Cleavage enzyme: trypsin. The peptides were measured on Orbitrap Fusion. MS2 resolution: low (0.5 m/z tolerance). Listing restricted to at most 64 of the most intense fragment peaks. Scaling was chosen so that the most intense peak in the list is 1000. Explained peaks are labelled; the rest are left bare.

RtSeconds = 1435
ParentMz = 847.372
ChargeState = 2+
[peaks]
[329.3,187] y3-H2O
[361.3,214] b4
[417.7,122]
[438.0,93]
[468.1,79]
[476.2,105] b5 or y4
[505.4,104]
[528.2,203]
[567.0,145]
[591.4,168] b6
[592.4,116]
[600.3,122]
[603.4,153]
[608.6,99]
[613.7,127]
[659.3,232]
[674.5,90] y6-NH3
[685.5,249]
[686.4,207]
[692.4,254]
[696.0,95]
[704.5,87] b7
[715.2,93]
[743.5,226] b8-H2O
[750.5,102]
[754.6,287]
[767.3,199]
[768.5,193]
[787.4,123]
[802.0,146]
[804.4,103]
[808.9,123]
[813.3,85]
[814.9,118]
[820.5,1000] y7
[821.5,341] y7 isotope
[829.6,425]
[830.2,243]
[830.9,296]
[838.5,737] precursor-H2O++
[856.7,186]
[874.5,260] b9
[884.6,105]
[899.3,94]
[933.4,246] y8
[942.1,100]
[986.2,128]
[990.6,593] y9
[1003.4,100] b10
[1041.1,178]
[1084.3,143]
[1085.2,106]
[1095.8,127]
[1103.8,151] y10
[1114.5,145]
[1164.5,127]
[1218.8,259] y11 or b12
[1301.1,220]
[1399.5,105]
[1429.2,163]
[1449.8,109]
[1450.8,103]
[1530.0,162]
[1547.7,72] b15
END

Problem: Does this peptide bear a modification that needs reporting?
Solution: No.

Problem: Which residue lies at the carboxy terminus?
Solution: K (lysine).

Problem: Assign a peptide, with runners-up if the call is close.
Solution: SASDDDLGIEQSEEAK
Reliability: confident

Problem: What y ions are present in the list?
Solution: y7, y8, y9 and y10.